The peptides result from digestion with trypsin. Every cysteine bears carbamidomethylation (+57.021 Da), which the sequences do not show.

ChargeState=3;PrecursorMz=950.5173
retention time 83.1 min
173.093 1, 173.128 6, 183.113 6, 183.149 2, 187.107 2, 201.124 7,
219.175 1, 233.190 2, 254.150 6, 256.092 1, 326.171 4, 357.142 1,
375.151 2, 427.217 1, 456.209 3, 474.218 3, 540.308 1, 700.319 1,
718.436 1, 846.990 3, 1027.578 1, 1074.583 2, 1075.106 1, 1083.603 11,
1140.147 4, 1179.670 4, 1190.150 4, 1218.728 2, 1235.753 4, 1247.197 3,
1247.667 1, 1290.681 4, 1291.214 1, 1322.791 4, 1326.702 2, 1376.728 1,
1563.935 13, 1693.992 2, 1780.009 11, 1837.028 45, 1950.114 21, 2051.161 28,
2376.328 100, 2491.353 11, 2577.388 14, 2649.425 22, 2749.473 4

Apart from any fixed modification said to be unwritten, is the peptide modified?
No, none.

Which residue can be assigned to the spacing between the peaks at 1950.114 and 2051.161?
The spacing comes out at 101.047. That corresponds to threonine (T), residue mass 101.048.

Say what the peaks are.
- 1235.753: y(12)
- 1322.791: y(13)
- 718.436: y(14)++
- 1563.935: y(16)
- 846.990: y(17)++
- 1780.009: y(18)
- 1837.028: y(19)
- 1950.114: y(20)
- 2051.161: y(21)
- 1083.603: y(22)++
- 1140.147: y(23)++
- 2376.328: y(24)
- 2491.353: y(25)
- 2649.425: y(27)
- 201.124: b(2)
- 474.218: b(5)
- 1218.728: y(12)-NH3
- 1179.670: y(24)-H2O++
- 183.113: b(2)-H2O
- 254.150: b(3)-H2O
- 456.209: b(5)-H2O
- 173.128: a(2)
- 173.093: TA internal
- 326.171: DPL internal
- 375.151: TASD internal
- 427.217: PLDT internal

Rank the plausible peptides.
VTASDPLDTLGSEGALSPGGVASLLRLPR - 99%

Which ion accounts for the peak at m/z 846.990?
The peak at m/z 846.990 is y(17)++: the last 17 residues (EGALSPGGVASLLRLPR), charge 2+.

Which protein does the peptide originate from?
Complement C4-A (C4A, P0C0L4), residues 980 to 1008 (other genes whose proteins hold it: 1).